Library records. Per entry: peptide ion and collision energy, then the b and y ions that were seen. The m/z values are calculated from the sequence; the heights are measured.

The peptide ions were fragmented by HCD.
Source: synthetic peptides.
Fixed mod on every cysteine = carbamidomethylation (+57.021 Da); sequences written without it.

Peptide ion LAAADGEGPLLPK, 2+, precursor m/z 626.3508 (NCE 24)
[147.113, 11] <y1>
[185.128, 56] <b2>
[244.166, 100] <y2>
[256.166, 42] <b3>
[327.203, 20] <b4>
[357.250, 14] <y3>
[442.230, 14] <b5>
[463.253, 2] <y9++>
[498.772, 7] <y10++>
[499.251, 6] <b6>
[534.290, 30] <y11++>
[567.386, 5] <y5>
[569.809, 7] <y12++>
[624.408, 28] <y6>
[628.294, 10] <b7>
[753.451, 6] <y7>
[810.472, 30] <y8>
[895.452, 10] <b10>
[925.499, 49] <y9>
[996.536, 28] <y10>
[1008.536, 29] <b11>
[1067.573, 34] <y11>
[1138.610, 8] <y12>

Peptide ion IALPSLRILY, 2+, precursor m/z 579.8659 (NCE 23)
[182.081, 6] <y1>
[185.128, 34] <b2>
[295.165, 2] <y2>
[298.213, 28] <b3>
[395.265, 1] <b4>
[408.249, 1] <y3>
[431.263, 57] <y7++>
[432.787, 4] <b8++>
[482.297, 2] <b5>
[487.805, 40] <y8++>
[489.329, 9] <b9++>
[523.324, 1] <y9++>
[564.350, 3] <y4>
[595.381, 2] <b6>
[677.434, 4] <y5>
[751.482, 2] <b7>
[764.466, 4] <y6>
[861.519, 100] <y7>
[864.567, 4] <b8>
[974.603, 11] <y8>
[977.651, 5] <b9>
[1045.641, 5] <y9>

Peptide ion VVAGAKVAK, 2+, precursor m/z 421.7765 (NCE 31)
[147.113, 9] <y1>
[199.144, 31] <b2>
[322.708, 9] <y7++>
[372.242, 6] <y8++>
[573.372, 8] <y6>
[644.409, 100] <y7>
[743.477, 5] <y8>

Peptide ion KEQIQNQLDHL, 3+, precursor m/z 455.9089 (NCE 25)
[132.102, 11] <y1>
[249.140, 4] <y4++>
[250.147, 3] <b4++>
[258.145, 8] <b2>
[269.161, 33] <y2>
[313.169, 6] <y5++>
[314.177, 22] <b5++>
[370.190, 8] <y6++>
[371.198, 34] <b6++>
[384.188, 73] <y3>
[386.203, 62] <b3>
[434.220, 11] <y7++>
[435.227, 22] <b7++>
[490.762, 3] <y8++>
[497.272, 88] <y4>
[499.287, 100] <b4>
[617.812, 4] <b10++>
[625.330, 24] <y5>
[627.346, 32] <b5>
[739.373, 66] <y6>
[741.389, 14] <b6>
[867.432, 2] <y7>
[869.448, 7] <b7>

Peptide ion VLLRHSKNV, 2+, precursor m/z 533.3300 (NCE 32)
[213.160, 44] <b2>
[232.129, 63] <y2>
[417.769, 61] <b7++>
[474.791, 100] <b8++>
[482.345, 48] <b4>
[483.796, 94] <y8++>

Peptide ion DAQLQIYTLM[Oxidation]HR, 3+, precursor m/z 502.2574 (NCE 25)
[175.119, 8] <y1>
[187.071, 37] <b2>
[286.652, 1] <y4++>
[312.178, 5] <y2>
[315.130, 24] <b3>
[337.176, 4] <y5++>
[418.708, 18] <y6++>
[428.214, 8] <b4>
[459.213, 9] <y3>
[475.250, 26] <y7++>
[539.279, 32] <y8++>
[556.273, 3] <b5>
[572.297, 9] <y4>
[595.821, 100] <y9++>
[659.850, 49] <y10++>
[669.357, 4] <b6>
[673.345, 20] <y5>
[695.369, 4] <y11++>
[836.408, 26] <y6>
[949.492, 16] <y7>
[1077.551, 4] <y8>

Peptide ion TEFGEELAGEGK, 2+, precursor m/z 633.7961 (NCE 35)
[147.113, 18] <y1>
[204.134, 34] <y2>
[231.098, 100] <b2>
[333.177, 6] <y3>
[378.166, 4] <b3>
[390.198, 46] <y4>
[435.187, 4] <b4>
[461.235, 43] <y5>
[574.320, 24] <y6>
[703.362, 20] <y7>
[832.405, 10] <y8>
[889.426, 38] <y9>
[1036.495, 35] <y10>

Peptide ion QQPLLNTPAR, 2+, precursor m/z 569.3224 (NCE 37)
[175.119, 6] <y1>
[257.124, 7] <b2>
[343.209, 9] <y3>
[354.177, 1] <b3>
[441.264, 4] <y8++>
[444.257, 7] <y4>
[558.299, 21] <y5>
[671.383, 29] <y6>
[784.468, 13] <y7>
[881.520, 100] <y8>

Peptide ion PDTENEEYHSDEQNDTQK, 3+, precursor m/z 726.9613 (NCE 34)
[147.113, 44] <y1>
[213.087, 100] <b2>
[314.135, 23] <b3>
[376.219, 47] <y3>
[601.258, 40] <y10++>
[605.289, 43] <y5>
[686.263, 32] <b6>
[747.311, 20] <y12++>
[868.853, 26] <y14++>
[902.332, 23] <b15++>
[933.375, 31] <y15++>
[978.369, 23] <b8>
[983.898, 78] <y16++>
[1041.412, 66] <y17++>
[1064.449, 63] <y9>
[1201.508, 32] <y10>

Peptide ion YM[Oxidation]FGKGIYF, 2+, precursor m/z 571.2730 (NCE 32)
[166.086, 100] <y1>
[311.106, 41] <b2>
[329.150, 56] <y2>
[416.224, 2] <y7++>
[458.174, 7] <b3>
[489.741, 3] <y8++>
[515.196, 2] <b4>
[627.350, 12] <y5>
[643.291, 6] <b5>
[684.372, 22] <y6>
[700.312, 18] <b6>
[813.396, 45] <b7>
[831.440, 51] <y7>
[978.475, 12] <y8>